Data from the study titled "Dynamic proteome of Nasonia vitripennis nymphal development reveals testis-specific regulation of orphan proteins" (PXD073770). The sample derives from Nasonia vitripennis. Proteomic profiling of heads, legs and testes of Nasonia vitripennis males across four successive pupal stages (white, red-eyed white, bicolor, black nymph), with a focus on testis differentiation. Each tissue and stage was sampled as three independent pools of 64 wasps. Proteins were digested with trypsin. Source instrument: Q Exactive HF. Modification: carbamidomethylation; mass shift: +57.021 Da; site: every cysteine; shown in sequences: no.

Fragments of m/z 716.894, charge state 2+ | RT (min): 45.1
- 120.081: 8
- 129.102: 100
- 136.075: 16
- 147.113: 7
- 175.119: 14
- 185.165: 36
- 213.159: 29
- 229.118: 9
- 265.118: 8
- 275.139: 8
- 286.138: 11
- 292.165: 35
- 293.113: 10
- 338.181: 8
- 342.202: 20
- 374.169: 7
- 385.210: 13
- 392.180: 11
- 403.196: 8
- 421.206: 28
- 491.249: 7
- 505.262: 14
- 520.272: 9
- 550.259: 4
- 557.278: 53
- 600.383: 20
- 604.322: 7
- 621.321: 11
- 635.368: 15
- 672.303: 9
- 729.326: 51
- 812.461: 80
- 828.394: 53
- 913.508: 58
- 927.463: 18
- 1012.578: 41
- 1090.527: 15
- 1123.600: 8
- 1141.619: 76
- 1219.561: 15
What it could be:
1. YKEVTPDIQALR	almost certain
Mods: none
Monoisotopic mass: 1431.7722 Da
Cleavages seen: 7 of 11
Annotation: imm Y = 136.075; y1 = 175.119; int. EV = 229.118; b2-NH3 = 275.139; b2 = 292.165; b3-H2O = 403.196; b3 = 421.206; b4 = 520.272; y5 = 600.383; b5 = 621.321; y11²⁺ = 635.368; y7 = 812.461; y8 = 913.508; y9 = 1012.578; y10-H2O = 1123.600; y10 = 1141.619
Probably co-isolated: LVEYVVGDGPNNR, 2+, precursor 716.36. Ions: b2 = 213.159; b3 = 342.202; b4 = 505.262; y5 = 557.278; y6 = 672.303; y7 = 729.326; y8 = 828.394; y9 = 927.463; y10 = 1090.527; y11 = 1219.561